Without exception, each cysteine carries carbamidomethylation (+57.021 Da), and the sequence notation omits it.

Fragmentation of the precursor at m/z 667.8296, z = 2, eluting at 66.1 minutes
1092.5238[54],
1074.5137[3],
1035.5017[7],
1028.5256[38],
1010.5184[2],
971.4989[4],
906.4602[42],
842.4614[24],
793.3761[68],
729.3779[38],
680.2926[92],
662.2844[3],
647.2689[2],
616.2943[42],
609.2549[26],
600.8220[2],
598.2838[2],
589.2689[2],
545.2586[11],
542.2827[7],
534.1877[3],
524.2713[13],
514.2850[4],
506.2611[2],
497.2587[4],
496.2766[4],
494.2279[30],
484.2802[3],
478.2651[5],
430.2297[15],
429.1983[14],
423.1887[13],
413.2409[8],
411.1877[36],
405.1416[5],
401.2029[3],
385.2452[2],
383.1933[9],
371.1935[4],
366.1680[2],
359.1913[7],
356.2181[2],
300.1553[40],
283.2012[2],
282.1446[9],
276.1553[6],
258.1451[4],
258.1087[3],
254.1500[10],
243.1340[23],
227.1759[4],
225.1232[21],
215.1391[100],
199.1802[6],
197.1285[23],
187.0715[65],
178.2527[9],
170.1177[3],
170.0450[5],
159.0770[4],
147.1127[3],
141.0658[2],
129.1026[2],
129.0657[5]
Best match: EIGELIADAM(ox)EK (confidence 0.99)
Modifications: oxidation on M10
Share of listed intensity explained: 89%
Bond coverage: 10 of 11
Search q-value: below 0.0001
Residues whose order the peaks leave open: E1-I2
Fragment ions: 147.11 = y1; 276.16 = y2; 423.19 = y3; 494.23 = y4; 609.25 = y5; 680.29 = y6; 793.38 = y7; 906.46 = y8; 1035.50 = y9; 1092.52 = y10; 243.13 = b2; 300.16 = b3; 429.20 = b4; 542.28 = b5; 129.10 = y1-H2O; 258.15 = y2-H2O; 359.19 = y3-CH4SO; 430.23 = y4-CH4SO; 545.26 = y5-CH4SO; 616.29 = y6-CH4SO; 662.28 = y6-H2O; 729.38 = y7-CH4SO; 842.46 = y8-CH4SO; 971.50 = y9-CH4SO; 1028.53 = y10-CH4SO; 1074.51 = y10-H2O; 225.12 = b2-H2O; 282.14 = b3-H2O; 411.19 = b4-H2O; 524.27 = b5-H2O; 215.14 = a2; 401.20 = a4; 514.29 = a5; 159.08 = int(GE-CO); 187.07 = int(GE); 199.18 = int(LI-CO); 227.18 = int(LI); 258.11 = int(ADA); 356.22 = int(ELI); 371.19 = int(IADA); 405.14 = int(ADAM(ox)); 413.24 = int(IGEL)

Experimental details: The sample was sourced from Moorella thermoacetica ATCC 39073. Experimental condition: strain: ATCC 39073. The peptides result from digestion with trypsin. Instrument and fragmentation method: Orbitrap Fusion Lumos, HCD.